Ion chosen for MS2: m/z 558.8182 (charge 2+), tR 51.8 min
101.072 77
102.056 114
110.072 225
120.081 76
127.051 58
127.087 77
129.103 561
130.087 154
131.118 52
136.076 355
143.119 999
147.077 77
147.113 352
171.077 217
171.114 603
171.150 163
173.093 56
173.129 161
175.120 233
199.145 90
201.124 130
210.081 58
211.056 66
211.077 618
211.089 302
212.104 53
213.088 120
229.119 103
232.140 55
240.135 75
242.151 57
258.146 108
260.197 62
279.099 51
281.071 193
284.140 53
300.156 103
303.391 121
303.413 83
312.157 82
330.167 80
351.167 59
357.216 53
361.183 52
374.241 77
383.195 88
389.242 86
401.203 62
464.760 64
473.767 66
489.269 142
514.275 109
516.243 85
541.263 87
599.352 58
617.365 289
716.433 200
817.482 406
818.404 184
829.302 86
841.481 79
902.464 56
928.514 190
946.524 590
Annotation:
147.113 y1
260.197 y2
374.241 y3
489.269 y4
617.365 y5
716.433 y6
817.482 y7
946.524 y8
473.767 y8^2+
171.114 b2
300.156 b3
401.203 b4
129.103 y1-H2O
130.087 y1-NH3
357.216 y3-NH3
599.352 y5-H2O
928.514 y8-H2O
464.760 y8-H2O^2+
383.195 b4-H2O
143.119 a2
173.129 int(TV-CO)
201.124 int(TV)
229.119 int(VE)
312.157 int(VET-H2O)
330.167 int(VET)
102.056 immonium E
Top candidate: AVETVKDNLK [secure, 99%]
Monoisotopic mass: 1115.6186 Da
Precursor error: +2.9 ppm
Backbone bonds with an ion: 8 of 9
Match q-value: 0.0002
Taxon: Drosophila melanogaster
Neutral mass: 1115.622 Da
Termini: one end was not made by the enzyme

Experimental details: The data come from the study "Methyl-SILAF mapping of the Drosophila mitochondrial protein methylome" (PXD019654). Biological source: Drosophila melanogaster. Cleaved with trypsin. Dissociation method: HCD.